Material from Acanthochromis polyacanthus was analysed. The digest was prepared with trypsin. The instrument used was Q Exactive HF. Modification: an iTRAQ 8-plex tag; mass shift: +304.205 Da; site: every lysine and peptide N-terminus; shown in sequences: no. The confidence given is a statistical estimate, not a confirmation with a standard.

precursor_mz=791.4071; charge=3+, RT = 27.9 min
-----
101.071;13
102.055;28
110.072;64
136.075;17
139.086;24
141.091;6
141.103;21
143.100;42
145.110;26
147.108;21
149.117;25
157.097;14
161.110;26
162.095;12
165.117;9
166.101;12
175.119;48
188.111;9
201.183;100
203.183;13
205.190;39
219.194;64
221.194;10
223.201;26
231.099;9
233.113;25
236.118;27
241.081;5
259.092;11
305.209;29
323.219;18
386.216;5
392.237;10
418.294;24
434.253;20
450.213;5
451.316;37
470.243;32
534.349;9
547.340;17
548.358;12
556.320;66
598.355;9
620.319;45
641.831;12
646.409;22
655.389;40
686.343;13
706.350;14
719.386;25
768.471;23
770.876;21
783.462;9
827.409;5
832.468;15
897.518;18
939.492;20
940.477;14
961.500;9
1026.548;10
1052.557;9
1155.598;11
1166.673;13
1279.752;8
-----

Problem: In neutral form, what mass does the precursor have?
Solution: Multiplying (m/z − 1.00728) by 3 gives a neutral mass of 2371.199 Da.

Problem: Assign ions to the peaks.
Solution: Imm-Q = 101.07, Imm-E = 102.06, y1 = 175.12, tag ion = 305.21, y3-CH4SO = 386.22, y3 = 450.21, b5++ = 470.24, y5-CH4SO = 556.32, y5 = 620.32, b8++ = 641.83, y6-CH4SO = 655.39, b9++ = 706.35, y6 = 719.39, y7-CH4SO = 768.47, b10++ = 770.88, b11++ = 827.41, y7 = 832.47, y8-CH4SO = 897.52, b5 = 939.49, y8 = 961.50, y9-CH4SO = 1026.55, b6 = 1052.56, y10-CH4SO = 1155.60

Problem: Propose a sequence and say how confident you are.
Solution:
  FRSEDITEEELVGLM[Oxidation]QR 99%